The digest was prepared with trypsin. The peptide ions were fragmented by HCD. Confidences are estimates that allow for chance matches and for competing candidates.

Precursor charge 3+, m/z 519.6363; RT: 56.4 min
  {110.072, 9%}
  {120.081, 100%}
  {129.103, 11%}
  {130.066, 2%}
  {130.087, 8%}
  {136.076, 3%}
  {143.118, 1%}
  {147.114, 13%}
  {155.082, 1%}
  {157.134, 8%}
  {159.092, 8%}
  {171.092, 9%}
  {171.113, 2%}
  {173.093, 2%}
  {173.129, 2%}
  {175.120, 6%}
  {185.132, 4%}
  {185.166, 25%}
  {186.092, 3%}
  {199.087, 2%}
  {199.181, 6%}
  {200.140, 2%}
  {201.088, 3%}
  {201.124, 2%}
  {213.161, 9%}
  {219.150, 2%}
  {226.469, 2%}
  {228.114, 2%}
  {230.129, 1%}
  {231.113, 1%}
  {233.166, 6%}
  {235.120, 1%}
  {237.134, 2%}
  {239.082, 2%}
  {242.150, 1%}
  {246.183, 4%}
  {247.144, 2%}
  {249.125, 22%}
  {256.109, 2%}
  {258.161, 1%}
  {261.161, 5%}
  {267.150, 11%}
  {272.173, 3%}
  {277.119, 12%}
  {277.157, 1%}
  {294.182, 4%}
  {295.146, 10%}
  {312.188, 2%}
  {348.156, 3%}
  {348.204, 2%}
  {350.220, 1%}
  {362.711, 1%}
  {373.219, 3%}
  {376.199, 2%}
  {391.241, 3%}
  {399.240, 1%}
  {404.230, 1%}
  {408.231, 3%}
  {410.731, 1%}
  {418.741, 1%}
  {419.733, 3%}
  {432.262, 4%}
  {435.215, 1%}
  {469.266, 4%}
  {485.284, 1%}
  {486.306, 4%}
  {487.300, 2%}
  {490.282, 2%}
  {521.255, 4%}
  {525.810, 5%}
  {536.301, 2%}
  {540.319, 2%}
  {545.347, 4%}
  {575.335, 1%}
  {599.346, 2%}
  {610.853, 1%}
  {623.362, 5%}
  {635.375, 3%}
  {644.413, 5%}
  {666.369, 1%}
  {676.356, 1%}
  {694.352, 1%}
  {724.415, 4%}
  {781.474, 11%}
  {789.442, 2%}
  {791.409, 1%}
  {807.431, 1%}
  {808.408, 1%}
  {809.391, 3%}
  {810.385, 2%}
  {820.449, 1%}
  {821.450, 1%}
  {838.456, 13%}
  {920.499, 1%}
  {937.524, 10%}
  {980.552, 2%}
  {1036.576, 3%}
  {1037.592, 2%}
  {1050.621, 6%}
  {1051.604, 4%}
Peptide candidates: {"IVFFLVNTHLTPR": "99%"}
Formula: C75H117N19O17; Calculated monoisotopic mass: 1555.8875 Da; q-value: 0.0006; Measured neutral mass: 1555.887 Da
Assigned peaks: 175.120 (y1), 272.173 (y2), 373.219 (y3), 486.306 (y4), 623.362 (y5), 312.188 (y5^2+), 724.415 (y6), 362.711 (y6^2+), 838.456 (y7), 419.733 (y7^2+), 937.524 (y8), 469.266 (y8^2+), 1050.621 (y9), 525.810 (y9^2+), 599.346 (y10^2+), 213.161 (b2), 536.301 (b9^2+), 820.449 (y7-H2O), 410.731 (y7-H2O^2+), 920.499 (y8-NH3), 185.166 (a2), 219.150 (internal VF-CO), 233.166 (internal FL-CO), 247.144 (internal VF), 261.161 (internal FL), 267.150 (internal FF-CO), 295.146 (internal FF), 408.231 (internal FFL), 110.072 (imm(H)), 120.081 (imm(F))